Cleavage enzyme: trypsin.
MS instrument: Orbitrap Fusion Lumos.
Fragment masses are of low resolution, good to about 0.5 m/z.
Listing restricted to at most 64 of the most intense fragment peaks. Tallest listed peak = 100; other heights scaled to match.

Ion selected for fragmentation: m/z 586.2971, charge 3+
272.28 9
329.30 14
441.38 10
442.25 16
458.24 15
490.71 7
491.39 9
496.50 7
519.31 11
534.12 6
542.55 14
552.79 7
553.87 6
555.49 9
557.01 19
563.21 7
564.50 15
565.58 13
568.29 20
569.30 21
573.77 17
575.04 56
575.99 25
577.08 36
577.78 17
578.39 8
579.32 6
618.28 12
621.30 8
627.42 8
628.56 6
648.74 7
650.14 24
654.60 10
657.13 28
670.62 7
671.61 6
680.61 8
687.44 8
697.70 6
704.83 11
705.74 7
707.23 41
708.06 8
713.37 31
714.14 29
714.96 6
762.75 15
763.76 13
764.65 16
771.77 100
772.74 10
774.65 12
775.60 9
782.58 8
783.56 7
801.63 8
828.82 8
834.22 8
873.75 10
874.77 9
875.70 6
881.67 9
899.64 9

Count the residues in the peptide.
Number of residues: 15.

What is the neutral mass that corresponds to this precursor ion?
First m/z − 1.00728, then × 3: 1755.869 Da.

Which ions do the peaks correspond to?
mz,ion
680.61,y6
557.01,y9^2+ +FWV
621.30,y10^2+ +E
650.14,y11^2+ +G
707.23,y12^2+ +N
771.77,y13^2+ +E
828.82,y14^2+ +N
575.04,b10^2+
442.25,b4-NH3

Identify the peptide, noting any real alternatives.
TNENGEFWVAIHALR
Probability: 99%